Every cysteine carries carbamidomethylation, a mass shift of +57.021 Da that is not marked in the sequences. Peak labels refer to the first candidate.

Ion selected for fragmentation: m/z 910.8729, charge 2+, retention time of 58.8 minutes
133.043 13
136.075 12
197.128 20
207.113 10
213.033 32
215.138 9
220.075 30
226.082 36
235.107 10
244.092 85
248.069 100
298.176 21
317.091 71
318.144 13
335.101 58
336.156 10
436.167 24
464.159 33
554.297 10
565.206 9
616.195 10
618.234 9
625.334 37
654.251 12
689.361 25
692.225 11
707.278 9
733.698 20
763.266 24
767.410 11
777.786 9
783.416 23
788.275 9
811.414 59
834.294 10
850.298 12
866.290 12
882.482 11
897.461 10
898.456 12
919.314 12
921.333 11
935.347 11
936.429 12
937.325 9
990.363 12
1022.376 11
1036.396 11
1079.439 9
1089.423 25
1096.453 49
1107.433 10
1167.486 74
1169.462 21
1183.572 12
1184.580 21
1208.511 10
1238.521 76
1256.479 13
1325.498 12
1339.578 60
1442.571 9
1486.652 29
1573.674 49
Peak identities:
mz,ion
689.36,y6
936.43,y8 +CS
1096.45,y9 +C
1167.49,y10 +A
1238.52,y11 +A
1339.58,y12 +T
1486.65,y13 +F
1573.67,y14 +S
248.07,b2 +SC
335.10,b3 +S
654.25,b6 +FTA
317.09,b3-H2O
464.16,b4-H2O
565.21,b5-H2O
707.28,b7-H2O
220.08,a2
207.11,internal-SF-CO
235.11,internal-SF
318.14,internal-SFT-H2O
336.16,internal-SFT
133.04,imm. C(cam)
Ranking:
1. SCSFTAACCSHFSSVL [very strong, 99%]
Modifications: only the fixed ones
Chemical formula: C75H113N21O26S3
Theoretical neutral mass: 1819.7328 Da
Mass error: -0.8 ppm
Share of listed intensity explained: 50%
From protein: Ribonuclease inhibitor (RNH1, P13489)
Taxon: Homo sapiens

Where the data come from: Species: Homo sapiens. The sample: strain: HCA2-hTert; material: primary fibroblasts; genotype: ATG7 knockout; treatment: heavy SILAC labeling (13C6 Arg, 13C6 Lys); time: 4 days of labeling; medium: SILAC MEM with 15% dialyzed FBS; setting: confluent quiescent culture. The data were collected using HCD fragmentation.